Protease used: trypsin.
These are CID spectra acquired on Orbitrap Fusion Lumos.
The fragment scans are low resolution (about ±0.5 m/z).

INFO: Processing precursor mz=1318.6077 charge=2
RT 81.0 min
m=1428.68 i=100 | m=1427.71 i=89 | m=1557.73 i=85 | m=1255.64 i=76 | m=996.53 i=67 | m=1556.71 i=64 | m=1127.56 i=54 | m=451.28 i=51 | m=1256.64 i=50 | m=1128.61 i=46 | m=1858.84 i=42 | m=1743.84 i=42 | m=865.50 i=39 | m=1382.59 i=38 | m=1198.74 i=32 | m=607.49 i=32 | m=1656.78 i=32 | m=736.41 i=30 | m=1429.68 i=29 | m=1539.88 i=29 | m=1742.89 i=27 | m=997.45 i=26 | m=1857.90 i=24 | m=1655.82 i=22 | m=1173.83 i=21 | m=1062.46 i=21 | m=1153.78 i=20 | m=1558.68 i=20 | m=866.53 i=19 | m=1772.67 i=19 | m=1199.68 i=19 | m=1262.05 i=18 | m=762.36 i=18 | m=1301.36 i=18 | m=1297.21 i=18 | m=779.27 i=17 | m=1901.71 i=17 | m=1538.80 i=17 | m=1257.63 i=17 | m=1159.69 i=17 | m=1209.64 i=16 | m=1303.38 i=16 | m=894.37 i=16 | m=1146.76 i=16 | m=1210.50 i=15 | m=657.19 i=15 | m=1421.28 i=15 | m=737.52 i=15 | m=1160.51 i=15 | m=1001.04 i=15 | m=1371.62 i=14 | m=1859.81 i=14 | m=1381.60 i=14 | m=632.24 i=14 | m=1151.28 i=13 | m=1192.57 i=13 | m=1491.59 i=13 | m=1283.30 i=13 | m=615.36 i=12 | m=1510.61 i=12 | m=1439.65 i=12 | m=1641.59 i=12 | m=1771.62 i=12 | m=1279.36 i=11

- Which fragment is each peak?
  y1 +K(tmtpro) 451.28, y3 +GV 607.49, y4 +E 736.41, y5 +E 865.50, y6 +M 996.53, y7 +M 1127.56, y8 +A 1198.74, y9 +G 1255.64, y11 +GD 1427.71, y12 +E 1556.71, y13 +V 1655.82, y14 +S 1742.89, y15 +D 1857.90, y19^2 1153.78, y21^2 +SE 1262.05, b6 632.24, b8 +FD 894.37, b13 1381.60, b17 1771.62, y12-18 1538.80, b6-17 615.36, b7-17 762.36, b10-18 1062.46, b11-17 1192.57, b15-18 1491.59, b7 or y12^2 779.27, y4 13C 737.52, y5 13C 866.53, y6 13C 997.45, y7 13C 1128.61, y8 13C 1199.68, y9 13C 1256.64

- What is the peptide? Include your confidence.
  * NSESTLFDSVEGDGAMMEEGVK(tmtpro)	0.99

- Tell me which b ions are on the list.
  b6, b8, b13 and b17.